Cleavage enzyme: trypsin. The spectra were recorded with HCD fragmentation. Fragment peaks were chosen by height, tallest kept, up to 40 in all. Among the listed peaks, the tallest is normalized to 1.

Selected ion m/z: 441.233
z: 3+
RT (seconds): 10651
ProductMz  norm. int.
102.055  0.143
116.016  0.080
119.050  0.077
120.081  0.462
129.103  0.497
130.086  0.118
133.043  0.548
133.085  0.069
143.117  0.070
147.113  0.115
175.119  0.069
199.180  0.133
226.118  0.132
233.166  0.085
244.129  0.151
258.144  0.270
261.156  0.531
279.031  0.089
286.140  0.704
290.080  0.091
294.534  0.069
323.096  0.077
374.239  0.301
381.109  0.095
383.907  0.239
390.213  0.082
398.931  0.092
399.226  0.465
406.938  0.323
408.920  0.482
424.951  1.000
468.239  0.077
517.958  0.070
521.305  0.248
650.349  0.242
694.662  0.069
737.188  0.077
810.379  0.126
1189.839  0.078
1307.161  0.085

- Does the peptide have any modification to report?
  Yes; carbamidomethylation on C6.

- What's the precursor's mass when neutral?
  Subtract 1.00728 from the m/z and multiply the result by 3: 1320.677 Da.

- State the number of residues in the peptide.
  The peptide is 11 residues long.

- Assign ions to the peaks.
  147.113: y_1, 261.156: y_2, 374.239: y_3, 521.305: y_4, 650.349: y_5, 810.379: y_6, 286.140: b_3, 399.226: b_4, 129.103: y_1-H2O, 130.086: y_1-NH3, 244.129: y_2-NH3, 258.144: a_3, 290.080: int. C[Carbamidomethyl]E, 102.055: imm E, 120.081: imm F, 133.043: imm C(cam)

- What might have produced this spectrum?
  DGIILC[Carbamidomethyl]EFINK
Match confidence: confident
Next best: nothing close

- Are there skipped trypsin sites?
  There are none.